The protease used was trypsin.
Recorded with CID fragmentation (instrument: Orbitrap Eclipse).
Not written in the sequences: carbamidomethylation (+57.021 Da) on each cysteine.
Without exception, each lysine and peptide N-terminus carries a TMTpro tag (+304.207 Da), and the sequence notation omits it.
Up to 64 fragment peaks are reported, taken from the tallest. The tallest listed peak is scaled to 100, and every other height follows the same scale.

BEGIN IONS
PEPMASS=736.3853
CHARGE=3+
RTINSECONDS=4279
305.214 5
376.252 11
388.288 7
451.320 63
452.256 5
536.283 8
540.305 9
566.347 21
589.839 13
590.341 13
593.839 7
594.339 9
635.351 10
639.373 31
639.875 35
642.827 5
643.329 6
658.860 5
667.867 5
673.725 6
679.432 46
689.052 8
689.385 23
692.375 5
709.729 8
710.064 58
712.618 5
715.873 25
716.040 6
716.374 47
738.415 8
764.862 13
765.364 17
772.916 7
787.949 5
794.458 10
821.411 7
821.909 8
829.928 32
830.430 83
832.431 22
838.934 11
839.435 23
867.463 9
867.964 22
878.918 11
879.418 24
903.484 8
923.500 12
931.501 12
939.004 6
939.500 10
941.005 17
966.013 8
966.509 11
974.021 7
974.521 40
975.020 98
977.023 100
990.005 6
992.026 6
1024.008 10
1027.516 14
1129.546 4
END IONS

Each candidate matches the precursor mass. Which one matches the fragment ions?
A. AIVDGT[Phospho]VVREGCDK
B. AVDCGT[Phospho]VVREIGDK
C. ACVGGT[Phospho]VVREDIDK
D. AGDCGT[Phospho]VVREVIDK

Choice C, ACVGGT[Phospho]VVREDIDK. Compare the matched b and y ions: 5 for A, 6 for B, 16 for C and 9 for D.

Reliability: high
Peak annotations:
  451.320 y(1)
  566.347 y(2)
  679.432 y(3)
  794.458 y(4)
  923.500 y(5)
  540.305 y(6)++
  589.839 y(7)++
  639.373 y(8)++
  376.252 b(1)
  536.283 b(2)
  635.351 b(3)
  692.375 b(4)
  642.827 b(9)++
  764.862 b(11)++
  821.411 b(12)++
  878.918 b(13)++
  867.463 y(13)-H3PO4++
  832.431 b(6)-H3PO4
  931.501 b(7)-H3PO4
  593.839 b(9)-H3PO4++
  715.873 b(11)-H3PO4++
  829.928 b(13)-H3PO4++
  305.214 tag ion
  590.341 y(7)++ iso1
  594.339 b(9)-H3PO4++ iso1
  639.875 y(8)++ iso1
  643.329 b(9)++ iso1
  765.364 b(11)++ iso1
  821.909 b(12)++ iso1